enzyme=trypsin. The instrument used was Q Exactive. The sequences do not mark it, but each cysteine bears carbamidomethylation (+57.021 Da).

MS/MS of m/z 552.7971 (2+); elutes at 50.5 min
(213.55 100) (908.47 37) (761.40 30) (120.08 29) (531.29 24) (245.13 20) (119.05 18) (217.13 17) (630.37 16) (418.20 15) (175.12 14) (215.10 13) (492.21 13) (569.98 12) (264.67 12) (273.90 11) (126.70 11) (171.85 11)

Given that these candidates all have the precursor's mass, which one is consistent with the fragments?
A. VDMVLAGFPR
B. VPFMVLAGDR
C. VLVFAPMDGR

B - VPFMVLAGDR. Number of matched b and y ions: 2 for A, 6 for B and 1 for C.

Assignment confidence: 99%
Identified fragments:
- Imm-F, 120.08
- y1, 175.12
- int(PF-CO), 217.13
- int(PF), 245.13
- y4, 418.20
- y5, 531.29
- y6, 630.37
- y7, 761.40
- y8, 908.47